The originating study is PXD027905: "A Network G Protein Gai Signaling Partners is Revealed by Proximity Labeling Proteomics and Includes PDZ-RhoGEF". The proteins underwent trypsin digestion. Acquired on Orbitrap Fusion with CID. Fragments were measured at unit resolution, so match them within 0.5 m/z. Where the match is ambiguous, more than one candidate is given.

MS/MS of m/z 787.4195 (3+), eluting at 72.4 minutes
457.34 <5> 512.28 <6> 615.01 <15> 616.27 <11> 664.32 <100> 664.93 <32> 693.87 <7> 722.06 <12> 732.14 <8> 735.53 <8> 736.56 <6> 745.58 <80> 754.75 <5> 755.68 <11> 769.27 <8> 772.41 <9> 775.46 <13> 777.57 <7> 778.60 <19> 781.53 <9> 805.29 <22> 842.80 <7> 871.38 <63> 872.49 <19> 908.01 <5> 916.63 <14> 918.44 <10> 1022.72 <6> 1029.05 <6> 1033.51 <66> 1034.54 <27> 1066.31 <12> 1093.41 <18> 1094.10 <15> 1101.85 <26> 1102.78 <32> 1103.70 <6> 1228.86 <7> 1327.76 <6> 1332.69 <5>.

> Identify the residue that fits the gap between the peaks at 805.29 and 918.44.
Observed 113.15, residue mass 113.08, matched to leucine or isoleucine (L/I).

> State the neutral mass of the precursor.
2359.237 Da, from (m/z − 1.00728) × 3.

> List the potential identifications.
1) (tmt)-SGSSQELDVK(tmt)PSASPQER, 99%

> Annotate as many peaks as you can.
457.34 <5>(?) 512.28 <6>(y4-NH3) 615.01 <15>(y9²⁺) 616.27 <11>(y5) 664.32 <100>(y10²⁺) 664.93 <32>(?) 693.87 <7>(?) 722.06 <12>(y11²⁺) 732.14 <8>(?) 735.53 <8>(?) 736.56 <6>(?) 745.58 <80>(b10²⁺) 754.75 <5>(?) 755.68 <11>(?) 769.27 <8>(?) 772.41 <9>(?) 775.46 <13>(?) 777.57 <7>(?) 778.60 <19>(y12²⁺) 781.53 <9>(p-H2O³⁺) 805.29 <22>(b6) 842.80 <7>(y13²⁺) 871.38 <63>(y8) 872.49 <19>(y8 isotope) 908.01 <5>(?) 916.63 <14>(b14²⁺) 918.44 <10>(b7) 1022.72 <6>(y17²⁺) 1029.05 <6>(b16²⁺) 1033.51 <66>(b8) 1034.54 <27>(b8 isotope) 1066.31 <12>(?) 1093.41 <18>(b17²⁺) 1094.10 <15>(?) 1101.85 <26>(?) 1102.78 <32>(?) 1103.70 <6>(?) 1228.86 <7>(?) 1327.76 <6>(y10) 1332.69 <5>(?).

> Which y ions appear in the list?
y5, y8, y9, y10, y11, y12, y13 and y17.

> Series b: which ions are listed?
b6, b7, b8, b10, b14, b16 and b17.